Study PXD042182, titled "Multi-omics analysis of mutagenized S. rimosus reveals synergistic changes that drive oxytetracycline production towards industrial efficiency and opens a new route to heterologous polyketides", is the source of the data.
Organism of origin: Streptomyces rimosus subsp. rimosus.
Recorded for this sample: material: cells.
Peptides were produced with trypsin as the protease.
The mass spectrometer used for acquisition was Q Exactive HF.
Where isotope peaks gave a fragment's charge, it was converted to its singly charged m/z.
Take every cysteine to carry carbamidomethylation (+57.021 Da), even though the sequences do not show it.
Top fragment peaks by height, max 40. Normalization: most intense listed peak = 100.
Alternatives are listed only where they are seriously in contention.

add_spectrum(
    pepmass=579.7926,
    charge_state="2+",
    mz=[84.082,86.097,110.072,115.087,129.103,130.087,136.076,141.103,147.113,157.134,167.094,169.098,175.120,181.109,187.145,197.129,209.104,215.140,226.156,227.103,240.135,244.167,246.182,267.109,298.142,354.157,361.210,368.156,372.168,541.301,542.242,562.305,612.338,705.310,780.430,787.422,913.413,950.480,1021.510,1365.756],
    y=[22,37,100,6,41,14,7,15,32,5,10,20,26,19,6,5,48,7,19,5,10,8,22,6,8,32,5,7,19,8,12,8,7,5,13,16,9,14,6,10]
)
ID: HAYPDTIDVK, probability 0.99
Modified residues: none | Molecular formula: C52H79N13O17 | Theoretical neutral mass: 1157.5717 Da | Share of listed intensity explained: 68% | Backbone bonds with an ion: 5 of 9 | Organism: Streptomyces rimosus | Neutral mass: 1157.571 Da
Interpreted peaks:
147.113	y1
246.182	y2
361.210	y3
787.422	y7
950.480	y8
209.104	b2
372.168	b3
913.413	b8
129.103	y1-18
130.087	y1-17
354.157	b3-18
181.109	a2
187.145	int TI-28
197.129	int TI-18
215.140	int TI
84.082	immonium K-17
86.097	immonium L/I
110.072	immonium H
136.076	immonium Y